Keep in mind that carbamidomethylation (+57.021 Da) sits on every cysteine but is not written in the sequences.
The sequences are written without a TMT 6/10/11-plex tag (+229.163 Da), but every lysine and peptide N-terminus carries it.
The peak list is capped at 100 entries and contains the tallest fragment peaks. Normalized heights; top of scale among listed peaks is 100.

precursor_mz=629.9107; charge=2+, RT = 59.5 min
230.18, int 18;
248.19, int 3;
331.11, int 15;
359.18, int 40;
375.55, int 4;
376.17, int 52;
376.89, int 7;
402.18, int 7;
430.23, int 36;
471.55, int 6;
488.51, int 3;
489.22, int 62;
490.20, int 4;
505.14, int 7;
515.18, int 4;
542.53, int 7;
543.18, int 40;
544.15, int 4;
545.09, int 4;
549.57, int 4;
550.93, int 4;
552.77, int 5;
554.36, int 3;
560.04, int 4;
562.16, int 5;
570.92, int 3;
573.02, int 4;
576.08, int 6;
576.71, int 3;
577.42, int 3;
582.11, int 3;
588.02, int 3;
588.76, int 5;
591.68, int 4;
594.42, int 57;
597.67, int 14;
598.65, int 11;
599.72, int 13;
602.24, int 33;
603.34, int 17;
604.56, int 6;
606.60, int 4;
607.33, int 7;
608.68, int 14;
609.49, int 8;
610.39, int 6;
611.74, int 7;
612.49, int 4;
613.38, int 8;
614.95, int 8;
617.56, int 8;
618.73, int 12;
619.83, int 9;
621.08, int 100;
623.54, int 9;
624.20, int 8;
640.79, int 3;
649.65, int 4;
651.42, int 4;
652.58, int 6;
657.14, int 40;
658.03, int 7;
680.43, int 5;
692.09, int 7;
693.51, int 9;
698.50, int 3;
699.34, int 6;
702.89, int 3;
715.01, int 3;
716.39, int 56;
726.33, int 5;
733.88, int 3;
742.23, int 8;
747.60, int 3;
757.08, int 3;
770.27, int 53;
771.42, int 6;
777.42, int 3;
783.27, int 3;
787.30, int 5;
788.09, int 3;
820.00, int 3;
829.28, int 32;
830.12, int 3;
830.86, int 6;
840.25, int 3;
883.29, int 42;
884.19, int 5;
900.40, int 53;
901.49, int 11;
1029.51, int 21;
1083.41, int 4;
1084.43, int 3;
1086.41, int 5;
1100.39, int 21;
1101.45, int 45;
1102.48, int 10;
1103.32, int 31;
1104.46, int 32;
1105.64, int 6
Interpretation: EALNILK
Confidence: 50%
Other candidates: EALNIIK, 50%
The I/L forms fit the peaks equally well.
Neutral mass: 1257.807 Da
Fragment matches (top candidate): 376.17 -> y_1 +K, 489.22 -> y_2 +L, 602.24 -> y_3 +I, 716.39 -> y_4 +N, 829.28 -> y_5 +L, 900.40 -> y_6 +A, 359.18 -> b_1 +E, 430.23 -> b_2 +A, 543.18 -> b_3 +L, 657.14 -> b_4 +N, 770.27 -> b_5 +I, 883.29 -> b_6 +L, 699.34 -> y_4-NH3, 331.11 -> a_1, 402.18 -> a_2, 515.18 -> a_3, 621.08 -> precursor-H2O++, 490.20 -> y_2 isotope, 544.15 -> b_3 isotope, 603.34 -> y_3 isotope, 658.03 -> b_4 isotope, 771.42 -> b_5 isotope, 830.12 -> y_5 isotope, 884.19 -> b_6 isotope, 901.49 -> y_6 isotope

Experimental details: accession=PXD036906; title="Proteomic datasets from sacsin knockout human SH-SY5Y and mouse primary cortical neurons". The sample comes from Mus musculus. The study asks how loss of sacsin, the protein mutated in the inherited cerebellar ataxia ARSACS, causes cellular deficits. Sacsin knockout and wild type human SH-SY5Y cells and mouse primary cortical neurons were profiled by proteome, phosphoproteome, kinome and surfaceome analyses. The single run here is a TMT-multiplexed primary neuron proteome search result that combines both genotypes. Digestion protease: trypsin. Precursor fragmentation: CID. Fragment tolerance: 0.5 m/z.